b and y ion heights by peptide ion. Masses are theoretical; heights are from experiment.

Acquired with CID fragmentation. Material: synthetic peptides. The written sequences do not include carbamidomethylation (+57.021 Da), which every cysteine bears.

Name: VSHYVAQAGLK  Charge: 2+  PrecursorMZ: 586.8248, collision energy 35
[260.1969] 10 (y2)
[317.2183] 30 (y3)
[324.1666] 110 (b3)
[388.2554] 60 (y4)
[428.7192] 10 (b8++)
[487.2299] 140 (b4)
[493.7745] 999 (y9++)
[513.7720] 10 (b10++)
[516.3140] 50 (y5)
[537.2905] 210 (y10++)
[657.3355] 40 (b6)
[686.4196] 300 (y7)
[785.3940] 20 (b7)
[849.4828] 350 (y8)
[856.4312] 20 (b8)
[913.4526] 20 (b9)
[986.5418] 20 (y9)
[1026.5367] 40 (b10)

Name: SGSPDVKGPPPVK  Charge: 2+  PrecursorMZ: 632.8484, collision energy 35
[232.0928] 30 (b3)
[343.2340] 40 (y3)
[411.2658] 100 (y8++)
[440.2867] 130 (y4)
[444.1725] 60 (b5)
[461.7351] 20 (b10++)
[468.7793] 20 (y9++)
[510.2614] 30 (b11++)
[517.3057] 999 (y10++)
[537.3395] 110 (y5)
[543.2409] 120 (b6)
[559.7957] 20 (b12++)
[560.8217] 250 (y11++)
[589.3324] 50 (y12++)
[594.3610] 410 (y6)
[671.3359] 30 (b7)
[722.4559] 200 (y7)
[728.3574] 60 (b8)
[821.5244] 200 (y8)
[825.4101] 20 (b9)
[922.4629] 30 (b10)
[936.5513] 40 (y9)
[1033.6040] 130 (y10)
[1118.5841] 110 (b12)

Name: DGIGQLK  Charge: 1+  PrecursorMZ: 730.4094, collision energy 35
[260.1969] 20 (y2)
[286.1397] 40 (b3)
[343.1612] 20 (b4)
[388.2554] 20 (y3)
[445.2769] 130 (y4)
[471.2198] 80 (b5)
[558.3610] 40 (y5)
[584.3038] 120 (b6)
[615.3824] 999 (y6)

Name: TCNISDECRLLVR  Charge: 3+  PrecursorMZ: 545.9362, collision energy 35
[262.0856] 110 (b2)
[376.1285] 30 (b3)
[408.7473] 60 (y6++)
[473.2686] 100 (y7++)
[489.2126] 50 (b4)
[500.3555] 20 (y4)
[530.7820] 40 (y8++)
[574.2980] 330 (y9++)
[630.8401] 200 (y10++)
[687.8616] 999 (y11++)
[691.2715] 10 (b6)
[767.8769] 60 (y12++)

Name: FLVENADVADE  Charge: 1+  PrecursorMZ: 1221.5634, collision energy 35
[433.1929] 20 (y4)
[489.2708] 30 (b4)
[603.3137] 40 (b5)
[619.2570] 20 (y6)
[674.3508] 190 (b6)
[733.2999] 80 (y7)
[789.3777] 380 (b7)
[862.3425] 140 (y8)
[888.4462] 999 (b8)
[959.4833] 729 (b9)
[961.4109] 140 (y9)
[1074.4950] 949 (y10)